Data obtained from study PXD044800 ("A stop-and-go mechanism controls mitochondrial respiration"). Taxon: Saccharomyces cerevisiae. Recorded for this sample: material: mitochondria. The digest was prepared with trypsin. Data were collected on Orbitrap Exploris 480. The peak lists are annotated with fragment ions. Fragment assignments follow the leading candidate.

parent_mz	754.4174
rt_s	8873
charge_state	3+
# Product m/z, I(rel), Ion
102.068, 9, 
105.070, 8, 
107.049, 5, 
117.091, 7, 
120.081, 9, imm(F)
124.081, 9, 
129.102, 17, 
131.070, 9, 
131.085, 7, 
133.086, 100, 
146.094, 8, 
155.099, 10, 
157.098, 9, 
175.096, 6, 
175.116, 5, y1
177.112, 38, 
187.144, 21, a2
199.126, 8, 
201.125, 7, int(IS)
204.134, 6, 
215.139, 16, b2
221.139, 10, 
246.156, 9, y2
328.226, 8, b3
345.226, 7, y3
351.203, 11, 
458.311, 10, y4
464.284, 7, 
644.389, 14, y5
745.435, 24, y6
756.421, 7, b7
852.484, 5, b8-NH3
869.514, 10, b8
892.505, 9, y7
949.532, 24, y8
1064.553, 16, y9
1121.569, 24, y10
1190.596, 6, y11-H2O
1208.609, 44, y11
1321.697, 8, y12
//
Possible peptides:
  TLLINSNLAISGDGFTWLVAR (prob. 0.99)
PTMs: none
Calculated mass: 2260.2216 Da
Error: +3.9 ppm
Matched intensity: 50%
Organism: Saccharomyces cerevisiae
Observed mass: 2260.230 Da
Stretches of unproven order: T1-L2, I4-N7